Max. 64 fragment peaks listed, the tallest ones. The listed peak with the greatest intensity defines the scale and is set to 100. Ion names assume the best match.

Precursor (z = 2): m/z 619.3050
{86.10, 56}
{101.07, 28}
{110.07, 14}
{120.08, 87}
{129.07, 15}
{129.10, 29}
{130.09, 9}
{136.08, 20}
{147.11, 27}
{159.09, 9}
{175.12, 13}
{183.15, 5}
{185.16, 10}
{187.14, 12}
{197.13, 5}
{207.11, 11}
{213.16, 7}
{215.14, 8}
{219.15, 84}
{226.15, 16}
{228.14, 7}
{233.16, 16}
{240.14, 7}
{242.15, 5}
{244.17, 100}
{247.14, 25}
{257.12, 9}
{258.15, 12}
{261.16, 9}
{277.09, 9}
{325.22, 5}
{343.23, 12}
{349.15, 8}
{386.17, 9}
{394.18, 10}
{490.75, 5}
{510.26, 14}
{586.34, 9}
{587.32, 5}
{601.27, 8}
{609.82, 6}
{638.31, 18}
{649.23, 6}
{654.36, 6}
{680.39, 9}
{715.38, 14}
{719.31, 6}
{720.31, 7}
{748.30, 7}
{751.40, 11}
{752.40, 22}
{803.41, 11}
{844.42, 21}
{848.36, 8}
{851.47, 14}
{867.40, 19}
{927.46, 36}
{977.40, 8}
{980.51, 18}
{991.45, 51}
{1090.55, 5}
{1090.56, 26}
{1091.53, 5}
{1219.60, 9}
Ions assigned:
147.11	y1+ +K
244.17	y2+ +P
343.23	y3+ +V
715.38	y6+ +EGW
844.42	y7+ +E
991.45	y8+ +M(ox)
247.14	b2+ +FV
394.18	b3+ +M(ox)
129.10	y1-H2O+
130.09	y1-NH3+
226.15	y2-H2O+
325.22	y3-H2O+
927.46	y8-CH4SO+
219.15	a2+
197.13	internal VP
277.09	internal M(ox)E
120.08	F immonium
159.09	W immonium
Best hit: FVM(ox)EEGWVPK, 99%
Mods: oxidation on M3
Chemical formula: C58H84N12O16S
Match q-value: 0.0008
Residues the ladder does not order: F1-V2, E5-W7

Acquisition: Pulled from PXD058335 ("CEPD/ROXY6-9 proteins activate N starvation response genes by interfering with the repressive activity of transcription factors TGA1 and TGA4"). Species sampled: Arabidopsis thaliana. Recorded for this sample: strain: Col-0; material: root; treatment: biotin 150 µM, 1 h; extract: streptavidin pull-down of biotinylated proteins. Cleavage enzyme: trypsin. Which instrument? Q Exactive HF. Fragments with a clear isotope pattern were recalculated as singly charged ions.